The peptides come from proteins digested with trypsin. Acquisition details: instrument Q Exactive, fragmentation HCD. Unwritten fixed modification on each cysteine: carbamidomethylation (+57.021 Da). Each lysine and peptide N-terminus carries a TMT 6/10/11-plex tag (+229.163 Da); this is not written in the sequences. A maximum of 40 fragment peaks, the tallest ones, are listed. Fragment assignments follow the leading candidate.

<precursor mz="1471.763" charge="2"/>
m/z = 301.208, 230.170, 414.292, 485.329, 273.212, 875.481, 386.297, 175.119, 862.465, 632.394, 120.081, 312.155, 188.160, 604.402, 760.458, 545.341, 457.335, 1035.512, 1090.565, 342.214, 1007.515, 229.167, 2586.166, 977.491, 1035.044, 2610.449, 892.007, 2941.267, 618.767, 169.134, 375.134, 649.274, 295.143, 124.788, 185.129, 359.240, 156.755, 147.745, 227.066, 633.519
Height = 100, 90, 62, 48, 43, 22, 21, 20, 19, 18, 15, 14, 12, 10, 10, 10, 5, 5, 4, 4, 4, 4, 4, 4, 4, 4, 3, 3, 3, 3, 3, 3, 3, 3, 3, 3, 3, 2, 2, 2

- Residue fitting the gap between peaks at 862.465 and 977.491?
  Gap 115.026: aspartate (D), residue mass 115.027.

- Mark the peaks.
  120.081 is imm. F, 175.119 is y1, 185.129 is int IA, 230.170 is cleaved tag, 273.212 is a1, 295.143 is int FF, 301.208 is b1, 312.155 is int PVD, 342.214 is y3-NH3, 359.240 is y3, 386.297 is a2, 414.292 is b2, 457.335 is a3, 485.329 is b3, 545.341 is y5, 604.402 is a4, 632.394 is b4, 760.458 is b5, 862.465 is y8, 875.481 is b6, 977.491 is y9, 1007.515 is a7, 1035.512 is b7, 1090.565 is y10

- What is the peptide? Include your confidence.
  AIAFQDCPVDLFFVLDTSESVALR (confidence 0.99)

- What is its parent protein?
  Collagen alpha-1(VI) chain (Col6a1, Q04857), residues 27 to 50.

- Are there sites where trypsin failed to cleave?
  No, none.

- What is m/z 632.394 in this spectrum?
  m/z 632.394 is assigned as b4, that is, the first 4 residues (AIAF), charge 1+.